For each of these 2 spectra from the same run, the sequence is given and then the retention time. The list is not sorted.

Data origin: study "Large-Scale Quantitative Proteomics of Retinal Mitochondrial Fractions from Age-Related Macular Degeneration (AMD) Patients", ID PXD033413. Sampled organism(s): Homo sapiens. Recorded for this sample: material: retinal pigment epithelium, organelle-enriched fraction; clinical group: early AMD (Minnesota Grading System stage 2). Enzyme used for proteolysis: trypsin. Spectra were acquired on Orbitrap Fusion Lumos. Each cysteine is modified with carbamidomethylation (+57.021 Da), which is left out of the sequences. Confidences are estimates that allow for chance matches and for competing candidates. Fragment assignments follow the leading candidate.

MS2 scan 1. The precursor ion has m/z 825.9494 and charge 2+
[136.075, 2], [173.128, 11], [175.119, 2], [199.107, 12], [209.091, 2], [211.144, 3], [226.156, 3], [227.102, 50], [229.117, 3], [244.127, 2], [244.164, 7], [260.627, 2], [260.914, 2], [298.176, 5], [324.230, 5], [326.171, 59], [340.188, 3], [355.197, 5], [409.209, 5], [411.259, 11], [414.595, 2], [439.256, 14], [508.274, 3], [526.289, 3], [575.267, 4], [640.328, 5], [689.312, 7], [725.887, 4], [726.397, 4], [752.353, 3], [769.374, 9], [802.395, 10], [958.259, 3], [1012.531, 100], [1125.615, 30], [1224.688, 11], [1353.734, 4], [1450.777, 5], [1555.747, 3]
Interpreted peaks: {"1012.53": "y9", "326.17": "PEV internal", "227.10": "PE internal", "1125.62": "y10", "439.26": "LPEV internal", "199.11": "PE-CO internal", "1224.69": "y11", "173.13": "a2", "802.40": "y7", "689.31": "y6", "244.16": "y2", "640.33": "PILNSD internal", "355.20": "y3-H2O", "1450.78": "y13", "298.18": "b3", "324.23": "LPI internal", "409.21": "b4-H2O", "575.27": "y5", "1353.73": "y12", "725.89": "y13++", "508.27": "b5-H2O", "340.19": "LPE internal", "229.12": "EV internal", "526.29": "b5", "211.14": "LP internal", "226.16": "y2-H2O", "209.09": "PE-H2O internal"}
Proposed peptide: SLPEVLPILNSDEPK [0.99]
RT (min): 120.3

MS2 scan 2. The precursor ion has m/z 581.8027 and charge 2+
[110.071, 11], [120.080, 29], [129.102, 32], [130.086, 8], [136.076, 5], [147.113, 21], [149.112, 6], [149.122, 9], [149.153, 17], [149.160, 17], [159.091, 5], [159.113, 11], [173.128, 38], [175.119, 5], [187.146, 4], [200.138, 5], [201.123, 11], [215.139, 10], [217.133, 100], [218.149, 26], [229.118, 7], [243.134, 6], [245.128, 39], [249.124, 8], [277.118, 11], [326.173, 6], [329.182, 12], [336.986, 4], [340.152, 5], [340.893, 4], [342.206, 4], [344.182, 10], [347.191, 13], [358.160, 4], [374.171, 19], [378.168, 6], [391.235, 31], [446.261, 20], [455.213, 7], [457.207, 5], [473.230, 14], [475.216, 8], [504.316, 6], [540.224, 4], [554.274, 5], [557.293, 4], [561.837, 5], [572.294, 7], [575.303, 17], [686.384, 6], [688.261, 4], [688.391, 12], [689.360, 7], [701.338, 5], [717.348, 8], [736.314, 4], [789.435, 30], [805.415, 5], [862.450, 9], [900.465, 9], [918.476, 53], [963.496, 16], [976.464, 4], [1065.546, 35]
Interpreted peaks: {"217.13": "a2", "918.48": "y8", "245.13": "b2", "1065.55": "y9", "129.10": "y1-H2O", "789.44": "y7", "120.08": "immonium F", "218.15": "y2", "147.11": "y1", "446.26": "y4", "374.17": "b3", "575.30": "y5", "347.19": "y3", "329.18": "y3-H2O", "688.39": "y6", "277.12": "FE internal", "201.12": "y2-NH3", "344.18": "ETL internal", "215.14": "TL internal", "900.47": "y8-H2O", "130.09": "y1-NH3", "475.22": "b4", "717.35": "b6", "249.12": "FE-CO internal", "229.12": "EV internal", "378.17": "FET internal", "243.13": "LE internal", "326.17": "ETL-H2O internal", "457.21": "b4-H2O", "340.15": "EVE-H2O internal", "200.14": "y2-H2O", "557.29": "y5-H2O", "358.16": "EVE internal"}
Proposed peptide: PFETLEVEAK [0.99]
RT (min): 109.1